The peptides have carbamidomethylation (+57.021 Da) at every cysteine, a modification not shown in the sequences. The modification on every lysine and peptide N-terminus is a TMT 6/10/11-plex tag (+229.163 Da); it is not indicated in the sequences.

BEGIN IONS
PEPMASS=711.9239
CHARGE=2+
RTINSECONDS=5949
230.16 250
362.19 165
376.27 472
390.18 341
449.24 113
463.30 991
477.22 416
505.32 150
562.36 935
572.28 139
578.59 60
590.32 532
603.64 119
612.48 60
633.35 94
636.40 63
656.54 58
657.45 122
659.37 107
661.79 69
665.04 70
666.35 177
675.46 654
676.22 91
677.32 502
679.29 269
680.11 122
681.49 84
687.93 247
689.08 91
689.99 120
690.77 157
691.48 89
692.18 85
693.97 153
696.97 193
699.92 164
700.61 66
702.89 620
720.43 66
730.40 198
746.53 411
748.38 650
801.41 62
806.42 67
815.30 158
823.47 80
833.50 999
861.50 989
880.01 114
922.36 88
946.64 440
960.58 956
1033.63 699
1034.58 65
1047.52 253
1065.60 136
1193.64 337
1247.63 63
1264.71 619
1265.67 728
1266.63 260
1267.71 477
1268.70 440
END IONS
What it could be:
#1 CSLSALVSK (confidence 99%)
Chemical formula: C56[13C]8H113N13[15N]2O18S
Calculated monoisotopic mass: 1421.8318 Da
Intensity explained: 64%
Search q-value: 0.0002
Protein's organism: Homo sapiens
Neutral mass: 1421.833 Da
Order not fixed by the main ion series: none
Fragment matches: 362.19 = a1 | 376.27 = y1 | 390.18 = b1 | 449.24 = a2 | 463.30 = y2 | 477.22 = b2 | 562.36 = y3 or a3 | 572.28 = b3-H2O | 590.32 = b3 | 657.45 = y4-H2O | 659.37 = b4-H2O | 675.46 = y4 | 677.32 = b4 | 702.89 = p-H2O(2+) | 720.43 = a5 | 730.40 = b5-H2O | 746.53 = y5 | 748.38 = b5 | 833.50 = y6 | 861.50 = b6 | 946.64 = y7 | 960.58 = b7 | 1033.63 = y8 | 1034.58 = y8+i | 1047.52 = b8

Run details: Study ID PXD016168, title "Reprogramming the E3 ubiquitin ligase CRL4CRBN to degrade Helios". Species sampled: Homo sapiens. The sample: run type: fraction series; strain: Jurkat; material: cells; health: T-cell acute lymphoblastic leukemia cell line; time: 4 hours; tmt channels: vehicle (DMSO) x3, ALV1 1 µM, ALV2 1 µM; fraction: 5. Proteins were cut into peptides with trypsin. These are CID spectra acquired on Orbitrap Fusion Lumos. Low-resolution MS/MS; allow 0.5 m/z on fragment masses.